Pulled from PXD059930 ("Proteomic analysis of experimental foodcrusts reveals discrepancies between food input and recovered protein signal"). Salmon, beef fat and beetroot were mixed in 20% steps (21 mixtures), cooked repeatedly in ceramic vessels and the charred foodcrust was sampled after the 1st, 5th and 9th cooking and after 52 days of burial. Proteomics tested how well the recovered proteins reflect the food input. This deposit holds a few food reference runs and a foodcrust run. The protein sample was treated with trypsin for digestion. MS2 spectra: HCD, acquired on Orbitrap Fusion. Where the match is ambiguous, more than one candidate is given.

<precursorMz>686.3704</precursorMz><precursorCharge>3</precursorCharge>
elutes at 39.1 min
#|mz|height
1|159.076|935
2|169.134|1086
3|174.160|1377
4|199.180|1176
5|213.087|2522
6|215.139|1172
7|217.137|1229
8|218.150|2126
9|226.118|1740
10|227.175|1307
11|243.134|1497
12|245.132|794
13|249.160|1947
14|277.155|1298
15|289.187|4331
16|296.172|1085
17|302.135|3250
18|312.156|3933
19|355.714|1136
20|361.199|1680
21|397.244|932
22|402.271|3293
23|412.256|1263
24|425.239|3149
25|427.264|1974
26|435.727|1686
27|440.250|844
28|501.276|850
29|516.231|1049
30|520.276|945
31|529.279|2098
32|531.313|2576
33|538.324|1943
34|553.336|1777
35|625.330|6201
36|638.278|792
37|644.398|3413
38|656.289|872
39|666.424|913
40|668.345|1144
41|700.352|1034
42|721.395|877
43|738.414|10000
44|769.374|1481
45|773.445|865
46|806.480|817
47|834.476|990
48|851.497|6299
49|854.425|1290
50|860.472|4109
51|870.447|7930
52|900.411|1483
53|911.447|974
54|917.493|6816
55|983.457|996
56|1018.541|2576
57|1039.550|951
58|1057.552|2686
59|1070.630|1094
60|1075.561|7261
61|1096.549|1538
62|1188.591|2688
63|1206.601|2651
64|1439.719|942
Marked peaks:
159.076: internal-GT
199.180: internal-IL-28
213.087: internal-PD
215.139: internal-EL-28
217.137: internal-LM-28
218.150: y2
227.175: internal-IL
243.134: internal-EL
245.132: internal-LM
289.187: y3
296.172: b3-18
312.156: internal-PDV
361.199: b7-17^2+
402.271: y4
425.239: internal-PDVI
440.250: internal-KPDV
529.279: y11-18^2+
531.313: y5
538.324: internal-PDVIL
625.330: b6
644.398: y6
738.414: b7
773.445: y7
834.476: b8-17
851.497: b8
860.472: y8
917.493: y9
1018.541: y10
1039.550: b10
1057.552: y11-18
1075.561: y11
1188.591: y12-18
1206.601: y12
Call: ANKPDVILMGTGSELEIAAK, 0.99
Molecular formula: C89H153N23O30S; Calculated mass: 2056.0874 Da; Backbone bonds with an ion: 13 of 19; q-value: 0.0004; Protein's organism: Beta vulgaris; Neutral mass: 2056.089 Da; Order taken from the database: A1-V6, A19-K20